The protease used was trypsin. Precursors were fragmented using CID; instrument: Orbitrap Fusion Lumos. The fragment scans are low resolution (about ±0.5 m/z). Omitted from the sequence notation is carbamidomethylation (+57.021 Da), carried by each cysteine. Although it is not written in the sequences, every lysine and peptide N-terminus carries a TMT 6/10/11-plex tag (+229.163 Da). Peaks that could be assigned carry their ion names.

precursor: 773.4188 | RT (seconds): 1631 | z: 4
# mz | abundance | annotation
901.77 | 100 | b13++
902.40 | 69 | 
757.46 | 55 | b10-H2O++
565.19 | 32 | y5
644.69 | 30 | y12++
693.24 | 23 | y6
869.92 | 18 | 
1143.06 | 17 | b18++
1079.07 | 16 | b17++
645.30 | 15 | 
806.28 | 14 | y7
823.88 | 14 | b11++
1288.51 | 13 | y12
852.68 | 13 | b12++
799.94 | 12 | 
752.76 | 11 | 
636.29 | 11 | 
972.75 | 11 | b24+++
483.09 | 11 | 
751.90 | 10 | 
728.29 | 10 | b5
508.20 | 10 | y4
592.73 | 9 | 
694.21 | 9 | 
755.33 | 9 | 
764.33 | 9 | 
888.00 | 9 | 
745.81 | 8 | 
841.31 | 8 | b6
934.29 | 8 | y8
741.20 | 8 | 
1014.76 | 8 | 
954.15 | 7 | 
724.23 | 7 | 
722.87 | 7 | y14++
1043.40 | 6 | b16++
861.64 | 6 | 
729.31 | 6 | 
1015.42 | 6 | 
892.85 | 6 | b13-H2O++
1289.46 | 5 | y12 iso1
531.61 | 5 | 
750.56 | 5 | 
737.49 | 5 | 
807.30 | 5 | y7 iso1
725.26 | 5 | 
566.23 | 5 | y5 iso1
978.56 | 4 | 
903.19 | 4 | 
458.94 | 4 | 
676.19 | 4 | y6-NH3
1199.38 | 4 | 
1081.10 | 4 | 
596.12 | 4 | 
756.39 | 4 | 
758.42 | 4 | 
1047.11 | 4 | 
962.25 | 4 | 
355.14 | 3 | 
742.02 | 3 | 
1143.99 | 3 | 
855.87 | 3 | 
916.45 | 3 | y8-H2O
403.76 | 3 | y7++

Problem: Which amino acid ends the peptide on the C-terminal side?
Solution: R, that is, arginine.

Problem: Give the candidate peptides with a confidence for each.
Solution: IQAGEIGEM[Oxidation]KDGVPEGAQLQGPVHR
Match probability: 99%

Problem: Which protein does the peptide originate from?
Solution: Y-box-binding protein 3 (YBX3, P16989), residues 259 to 283.